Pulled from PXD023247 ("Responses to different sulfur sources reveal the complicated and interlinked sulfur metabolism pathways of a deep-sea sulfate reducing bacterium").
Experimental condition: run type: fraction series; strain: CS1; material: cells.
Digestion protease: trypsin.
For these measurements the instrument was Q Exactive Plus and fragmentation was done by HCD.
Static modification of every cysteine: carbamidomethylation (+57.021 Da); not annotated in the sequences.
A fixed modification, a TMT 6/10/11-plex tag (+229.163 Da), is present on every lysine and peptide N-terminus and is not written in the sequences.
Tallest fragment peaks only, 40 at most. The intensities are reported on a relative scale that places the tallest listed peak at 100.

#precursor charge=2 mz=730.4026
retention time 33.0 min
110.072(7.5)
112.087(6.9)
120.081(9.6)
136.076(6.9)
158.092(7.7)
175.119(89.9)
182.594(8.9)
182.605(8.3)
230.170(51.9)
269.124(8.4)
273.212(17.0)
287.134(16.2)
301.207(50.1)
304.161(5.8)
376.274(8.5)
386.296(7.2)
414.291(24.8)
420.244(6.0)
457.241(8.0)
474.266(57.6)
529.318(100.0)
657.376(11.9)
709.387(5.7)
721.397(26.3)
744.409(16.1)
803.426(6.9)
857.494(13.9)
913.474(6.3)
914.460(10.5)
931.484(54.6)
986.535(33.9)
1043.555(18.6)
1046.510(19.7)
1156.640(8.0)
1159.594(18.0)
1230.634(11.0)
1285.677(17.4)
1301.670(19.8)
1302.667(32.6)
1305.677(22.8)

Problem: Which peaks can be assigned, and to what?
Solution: 175.119 -> y1 +R; 304.161 -> y2 +E; 474.266 -> y4 +GL; 803.426 -> y7 +SLE; 931.484 -> y8 +Q; 1046.510 -> y9 +D; 1159.594 -> y10 +I; 301.207 -> b1 +A; 414.291 -> b2 +I; 529.318 -> b3 +D; 657.376 -> b4 +Q; 744.409 -> b5 +S; 857.494 -> b6 +L; 986.535 -> b7 +E; 1043.555 -> b8 +G; 1156.640 -> b9 +L; 1285.677 -> b10 +E; 158.092 -> y1-17; 287.134 -> y2-17; 457.241 -> y4-17; 913.474 -> y8-18; 914.460 -> y8-17; 273.212 -> a1; 386.296 -> a2; 721.397 -> precursor-18^2; 112.087 -> immonium R-17; 230.170 -> tag ion

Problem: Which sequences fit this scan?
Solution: AIDQSLEGLER
Est. probability: 99%

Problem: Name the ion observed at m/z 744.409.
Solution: mz=744.409; ion=b5; description=the first 5 residues (AIDQS), charge 1+

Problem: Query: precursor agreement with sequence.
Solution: By calculation the m/z is 730.4013, which means an error of +1.7 ppm.

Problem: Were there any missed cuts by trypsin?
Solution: None.